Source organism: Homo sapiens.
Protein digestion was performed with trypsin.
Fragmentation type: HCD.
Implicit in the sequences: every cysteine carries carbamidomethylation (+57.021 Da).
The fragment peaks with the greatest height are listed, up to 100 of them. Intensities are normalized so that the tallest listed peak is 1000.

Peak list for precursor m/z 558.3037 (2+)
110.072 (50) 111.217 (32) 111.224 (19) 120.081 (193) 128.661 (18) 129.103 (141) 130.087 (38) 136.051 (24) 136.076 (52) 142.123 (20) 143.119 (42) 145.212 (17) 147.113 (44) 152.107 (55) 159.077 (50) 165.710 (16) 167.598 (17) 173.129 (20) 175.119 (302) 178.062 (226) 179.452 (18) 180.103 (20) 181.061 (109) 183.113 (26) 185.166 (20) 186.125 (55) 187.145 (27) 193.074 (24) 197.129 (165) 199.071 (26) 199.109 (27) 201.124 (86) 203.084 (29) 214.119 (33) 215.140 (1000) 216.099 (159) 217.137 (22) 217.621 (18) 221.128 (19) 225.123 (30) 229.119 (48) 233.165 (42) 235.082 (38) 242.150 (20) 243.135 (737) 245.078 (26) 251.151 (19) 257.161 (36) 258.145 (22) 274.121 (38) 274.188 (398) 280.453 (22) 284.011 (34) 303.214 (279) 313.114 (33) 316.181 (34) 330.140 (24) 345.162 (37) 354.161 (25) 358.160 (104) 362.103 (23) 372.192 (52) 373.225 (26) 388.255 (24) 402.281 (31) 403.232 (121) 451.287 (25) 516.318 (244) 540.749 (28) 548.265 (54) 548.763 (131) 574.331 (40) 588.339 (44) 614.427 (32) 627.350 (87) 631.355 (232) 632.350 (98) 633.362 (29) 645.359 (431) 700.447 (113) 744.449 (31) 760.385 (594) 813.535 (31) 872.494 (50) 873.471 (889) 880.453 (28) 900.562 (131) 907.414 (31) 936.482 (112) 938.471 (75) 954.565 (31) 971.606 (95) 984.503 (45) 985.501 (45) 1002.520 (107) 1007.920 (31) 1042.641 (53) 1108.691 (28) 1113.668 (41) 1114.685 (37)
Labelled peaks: {"y(1)": 175.119, "y(2)": 274.188, "y(3)": 403.232, "y(4)": 516.318, "y(5)": 645.359, "y(6)": 760.385, "y(7)": 873.471, "y(8)": 1002.520, "b(2)": 243.135, "y(2)-NH3": 257.161, "y(5)-H2O": 627.350, "y(8)-H2O": 984.503, "b(2)-H2O": 225.123, "a(2)": 215.140, "internal-LD-CO": 201.124, "internal-LD": 229.119, "internal-DQ[Deamidated]": 245.078, "internal-ELD": 358.160, "y(8)-H2O isotope": 985.501}
Suggested sequence: LELDQ[Deamidated]LEVR (firm, 99%)
PTMs: deamidation on Q5; Bond coverage: 8 of 8; Species: Homo sapiens; Neutral mass: 1114.593 Da